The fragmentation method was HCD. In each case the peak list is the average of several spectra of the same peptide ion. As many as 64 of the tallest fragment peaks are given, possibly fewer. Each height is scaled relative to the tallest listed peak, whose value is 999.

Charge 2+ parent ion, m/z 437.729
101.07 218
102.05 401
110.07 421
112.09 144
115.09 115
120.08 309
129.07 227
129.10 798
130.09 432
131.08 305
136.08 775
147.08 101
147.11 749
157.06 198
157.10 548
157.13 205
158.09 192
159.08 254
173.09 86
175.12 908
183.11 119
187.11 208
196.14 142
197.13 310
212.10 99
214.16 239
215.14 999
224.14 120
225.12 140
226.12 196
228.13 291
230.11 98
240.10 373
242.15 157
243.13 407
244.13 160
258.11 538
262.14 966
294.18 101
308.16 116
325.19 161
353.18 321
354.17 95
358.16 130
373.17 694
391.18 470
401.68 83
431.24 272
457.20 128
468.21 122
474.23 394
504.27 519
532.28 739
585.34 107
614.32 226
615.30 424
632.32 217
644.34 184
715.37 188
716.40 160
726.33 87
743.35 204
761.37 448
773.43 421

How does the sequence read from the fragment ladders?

Taking the precursor at m/z 437.729 with its charge of 2+, we get a neutral mass of 873.443 Da.

y series, read from the C-terminus, starting from water plus a proton (19.018):
y1 147.11: +128.09 = K
y2 262.14: +115.03 = D
y3 391.18: +129.04 = E
y4 504.27: +113.09 = L/I
y5 632.32: +128.05 = Q
y6 761.37: +129.05 = E
From the last y ion up to MH+: 113.08 = L/I

The spectrum matches IEQLEDK, whose calculated mass is 873.444 Da. Telling L from I takes more than these masses.

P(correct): 99%
Peak assignments: 101.07 is Imm-Q; 102.05 is Imm-E; 129.10 is y1-H2O; 130.09 is y1-NH3; 147.11 is y1; 215.14 is a2; 225.12 is b2-H2O; 243.13 is b2; 244.13 is y2-H2O; 262.14 is y2; 353.18 is b3-H2O; 354.17 is b3-NH3; 358.16 is internal LED; 373.17 is y3-H2O; 391.18 is y3; 504.27 is y4; 614.32 is y5-H2O; 615.30 is y5-NH3; 632.32 is y5; 743.35 is y6-H2O; 761.37 is y6